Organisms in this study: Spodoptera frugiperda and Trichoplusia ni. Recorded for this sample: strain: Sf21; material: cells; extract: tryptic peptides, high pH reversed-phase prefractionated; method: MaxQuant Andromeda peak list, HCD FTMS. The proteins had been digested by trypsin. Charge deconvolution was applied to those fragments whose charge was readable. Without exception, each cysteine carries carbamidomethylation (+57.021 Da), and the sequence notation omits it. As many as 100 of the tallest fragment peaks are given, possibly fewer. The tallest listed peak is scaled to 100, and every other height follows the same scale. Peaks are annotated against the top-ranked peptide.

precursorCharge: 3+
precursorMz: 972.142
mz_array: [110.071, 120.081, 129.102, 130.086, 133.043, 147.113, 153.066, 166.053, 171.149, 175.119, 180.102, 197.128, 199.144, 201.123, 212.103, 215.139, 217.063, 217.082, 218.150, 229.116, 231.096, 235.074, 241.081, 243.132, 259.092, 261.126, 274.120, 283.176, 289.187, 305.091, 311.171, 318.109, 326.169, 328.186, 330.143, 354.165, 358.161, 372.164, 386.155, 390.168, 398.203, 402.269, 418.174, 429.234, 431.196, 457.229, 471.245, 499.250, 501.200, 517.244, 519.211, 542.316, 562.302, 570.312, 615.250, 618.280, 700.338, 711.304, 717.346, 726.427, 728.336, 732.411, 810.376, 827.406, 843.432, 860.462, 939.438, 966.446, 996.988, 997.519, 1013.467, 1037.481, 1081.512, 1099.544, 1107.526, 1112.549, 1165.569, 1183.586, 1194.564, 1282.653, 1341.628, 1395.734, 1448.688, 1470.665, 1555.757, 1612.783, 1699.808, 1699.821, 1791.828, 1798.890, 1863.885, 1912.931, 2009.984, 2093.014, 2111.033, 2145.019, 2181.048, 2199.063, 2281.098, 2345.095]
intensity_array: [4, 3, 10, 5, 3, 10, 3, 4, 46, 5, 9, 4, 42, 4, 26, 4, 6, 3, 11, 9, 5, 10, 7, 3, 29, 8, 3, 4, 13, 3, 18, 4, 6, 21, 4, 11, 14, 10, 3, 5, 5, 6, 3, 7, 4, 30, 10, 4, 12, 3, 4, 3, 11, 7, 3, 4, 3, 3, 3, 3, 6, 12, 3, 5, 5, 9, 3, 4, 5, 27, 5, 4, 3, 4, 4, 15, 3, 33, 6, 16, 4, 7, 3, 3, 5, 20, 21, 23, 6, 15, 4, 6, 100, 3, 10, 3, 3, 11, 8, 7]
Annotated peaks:
* 2009.984 = y19
* 171.149 = a2
* 199.144 = b2
* 1183.586 = y11
* 457.229 = b4
* 259.092 = int EE
* 997.519 = y9
* 212.103 = int PN
* 1699.821 = y16
* 328.186 = b3
* 1612.783 = y15
* 311.171 = int PNV
* 1282.653 = y12
* 1798.890 = y17
* 1112.549 = y10
* 358.161 = int VEE
* 289.187 = y3
* 732.411 = y7
* 218.150 = y2
* 562.302 = y5
* 471.245 = int VEEI
* 2111.033 = y20
* 129.102 = y1-H2O
* 235.074 = int M(+15.99)S
* 147.113 = y1
* 229.116 = int VE
* 860.462 = y8
* 2281.098 = y22-CH4SO
* 261.126 = int IM(+15.99)
* 241.081 = int EE-H2O
* 2345.095 = y22
* 1395.734 = y13
* 429.234 = a4
* 570.312 = b5
* 402.269 = y4
* 1912.931 = y18
* 217.063 = int M(+15.99)S-H2O
* 390.168 = int EIM(+15.99)
* 996.988 = y19-NH3++
* 398.203 = int PNVS
* 1555.757 = y14
* 843.432 = y8-NH3
* 130.086 = y1-NH3
* 231.096 = int EE-CO
* 110.071 = imm(H)
* 201.123 = y2-NH3
* 1341.628 = b13-H2O
* 519.211 = int EEIM(+15.99)
* 1099.544 = y21++
* 215.139 = int EI-CO
* 542.316 = a5
* 1165.569 = y11-H2O
* 717.346 = b6
* 2093.014 = y20-H2O
* 133.043 = imm(C(cam))
* 243.132 = int EI
* 418.174 = int SGCL
* 615.250 = int PNVSGC
* 2181.048 = y21-NH3
* 274.120 = int CL
* 305.091 = int SGC
Rank 1: VVEEIM(+15.99)STPNVSGCLVADHQGLCLAAK
Estimated probability: 0.99
Next best: nothing close
Modified residues: oxidation on M6
Calculated mass: 2913.4035 Da
Intensity explained: 79%
Stretches of unproven order: G21-L22